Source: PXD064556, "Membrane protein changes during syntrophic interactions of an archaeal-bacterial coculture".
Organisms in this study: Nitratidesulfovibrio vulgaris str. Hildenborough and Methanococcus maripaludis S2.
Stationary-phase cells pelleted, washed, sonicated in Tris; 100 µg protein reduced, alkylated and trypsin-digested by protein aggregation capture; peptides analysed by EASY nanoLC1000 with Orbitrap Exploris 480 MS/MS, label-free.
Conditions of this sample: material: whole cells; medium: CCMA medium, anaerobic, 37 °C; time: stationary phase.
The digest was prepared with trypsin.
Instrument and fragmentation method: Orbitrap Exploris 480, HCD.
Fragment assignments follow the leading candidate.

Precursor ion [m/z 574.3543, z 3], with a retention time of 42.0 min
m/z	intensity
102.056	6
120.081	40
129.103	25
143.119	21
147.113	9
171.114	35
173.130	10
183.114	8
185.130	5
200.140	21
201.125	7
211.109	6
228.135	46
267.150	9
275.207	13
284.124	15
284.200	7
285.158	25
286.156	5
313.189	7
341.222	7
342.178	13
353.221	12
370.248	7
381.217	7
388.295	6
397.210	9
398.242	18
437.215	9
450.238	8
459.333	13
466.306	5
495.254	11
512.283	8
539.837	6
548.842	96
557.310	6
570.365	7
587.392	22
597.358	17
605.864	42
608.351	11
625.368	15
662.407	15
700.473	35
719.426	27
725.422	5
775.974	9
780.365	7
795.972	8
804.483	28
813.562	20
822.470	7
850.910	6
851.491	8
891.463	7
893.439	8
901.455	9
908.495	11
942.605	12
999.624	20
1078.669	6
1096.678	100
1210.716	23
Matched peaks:
102.06 immonium E
129.10 y1-H2O
143.12 a2
147.11 y1
171.11 b2
185.13 internal AL
200.14 internal LN-CO
228.14 internal LN
275.21 y2
284.12 internal PGE
284.20 b3
285.16 internal GLN
313.19 internal IQA
341.22 internal LNL
342.18 internal NLN
370.25 a4
381.22 b4-NH3
388.30 y3
397.21 internal PGEI
398.24 b4
459.33 y4
539.84 y10-H2O++
548.84 y10++
570.37 y5-NH3
587.39 y5
597.36 y11-NH3++
605.86 y11++
608.35 b6-NH3
625.37 b6
662.41 y12++
700.47 y6
719.43 y13++
775.97 y14++
795.97 y15-NH3++
804.48 y15++
813.56 y7
891.46 b9-NH3
908.50 b9
942.61 y8
999.62 y9
1078.67 y10-H2O
1096.68 y10
1210.72 y11
Candidate: LGLNLNPGEIIQALKK (tentative); alternatively LGLNLNPGEIIQAIKK (tentative)
These differ only by I and L, which have the same mass.
Neutral mass: 1720.041 Da